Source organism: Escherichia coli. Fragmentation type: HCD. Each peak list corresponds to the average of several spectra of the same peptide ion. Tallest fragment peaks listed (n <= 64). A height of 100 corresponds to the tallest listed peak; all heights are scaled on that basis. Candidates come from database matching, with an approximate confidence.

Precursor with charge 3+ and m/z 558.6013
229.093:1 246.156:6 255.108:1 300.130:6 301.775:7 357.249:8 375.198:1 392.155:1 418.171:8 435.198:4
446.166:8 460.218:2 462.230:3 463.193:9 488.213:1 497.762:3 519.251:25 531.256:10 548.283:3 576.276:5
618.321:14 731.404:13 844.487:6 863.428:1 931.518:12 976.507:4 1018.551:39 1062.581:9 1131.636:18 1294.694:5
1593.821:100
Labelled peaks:
519.251: y5
618.321: y6
731.404: y7
931.518: y9
463.193: b5
446.166: b5-NH3
300.130: b4
246.156: y2
844.487: y8
576.276: b6
435.198: a5
462.230: y4
548.283: a6
375.198: y3
229.093: internal GGN
392.155: internal GGNY
Rank 1: AGGNYLS[Phospho]SLLVGSEAR
Estimated probability: 0.70
Runners-up: AGGNY[Phospho]LSSLLVGSEAR (prob. 0.15); AGGNYLSS[Phospho]LLVGSEAR (prob. 0.10)
These differ only in where the modification sits.